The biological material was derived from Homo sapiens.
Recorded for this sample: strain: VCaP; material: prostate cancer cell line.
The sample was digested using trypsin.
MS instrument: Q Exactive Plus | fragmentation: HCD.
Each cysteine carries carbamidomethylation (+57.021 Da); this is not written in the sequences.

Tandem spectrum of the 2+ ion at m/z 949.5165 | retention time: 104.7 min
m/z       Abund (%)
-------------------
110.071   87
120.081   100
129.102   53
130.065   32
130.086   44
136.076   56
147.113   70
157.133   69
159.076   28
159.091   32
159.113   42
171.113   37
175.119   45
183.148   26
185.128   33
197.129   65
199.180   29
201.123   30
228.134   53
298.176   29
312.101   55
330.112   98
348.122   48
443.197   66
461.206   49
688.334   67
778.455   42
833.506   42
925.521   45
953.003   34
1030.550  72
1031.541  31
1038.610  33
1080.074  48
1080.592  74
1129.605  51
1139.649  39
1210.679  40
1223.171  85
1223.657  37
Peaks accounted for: {"y1": 147.11, "y7": 778.46, "y8": 925.52, "y9": 1038.61, "y10": 1139.65, "y11": 1210.68, "b3": 348.12, "b4": 461.21, "b6": 688.33, "y1-H2O": 129.10, "y1-NH3": 130.09, "b3-H2O": 330.11, "b4-H2O": 443.20, "int LA-CO": 157.13, "int LA": 185.13, "int SL": 201.12, "int LN": 228.13, "Imm-H": 110.07, "Imm-F": 120.08}
First choice: [Formyl]-MTSLNLATIFGPNLLHK
Match confidence: 90%
Modified residues: formylation on the N-terminus
Chemical formula: C86H140N22O24S
Theoretical neutral mass: 1897.0132 Da
Mass error: +2.8 ppm
Share of listed intensity explained: 53%
Backbone bonds with an ion: 8 of 16
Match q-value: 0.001